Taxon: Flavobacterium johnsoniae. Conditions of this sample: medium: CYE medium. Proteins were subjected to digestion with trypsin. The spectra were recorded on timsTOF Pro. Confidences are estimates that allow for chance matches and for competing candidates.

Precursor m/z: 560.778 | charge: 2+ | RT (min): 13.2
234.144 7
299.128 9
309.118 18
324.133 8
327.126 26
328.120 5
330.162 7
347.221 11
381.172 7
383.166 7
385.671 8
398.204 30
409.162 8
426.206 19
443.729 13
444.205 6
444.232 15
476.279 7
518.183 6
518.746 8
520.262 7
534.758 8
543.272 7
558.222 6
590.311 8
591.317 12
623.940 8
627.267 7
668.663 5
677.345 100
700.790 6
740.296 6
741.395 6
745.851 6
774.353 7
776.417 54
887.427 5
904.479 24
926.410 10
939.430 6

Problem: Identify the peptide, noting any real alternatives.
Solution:
* ESQVSNELSK [very high, 99%]

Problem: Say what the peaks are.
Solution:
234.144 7 y2
299.128 9 none
309.118 18 none
324.133 8 none
327.126 26 b3-H2O
328.120 5 b3-NH3
330.162 7 none
347.221 11 none
381.172 7 none
383.166 7 none
385.671 8 none
398.204 30 none
409.162 8 none
426.206 19 b4-H2O
443.729 13 y8-H2O++
444.205 6 b4
444.232 15 y8-NH3++
476.279 7 y4
518.183 6 none
518.746 8 none
520.262 7 none
534.758 8 none
543.272 7 none
558.222 6 none
590.311 8 y5
591.317 12 none
623.940 8 none
627.267 7 b6-H2O
668.663 5 none
677.345 100 y6
700.790 6 none
740.296 6 none
741.395 6 none
745.851 6 none
774.353 7 none
776.417 54 y7
887.427 5 b8
904.479 24 y8
926.410 10 none
939.430 6 none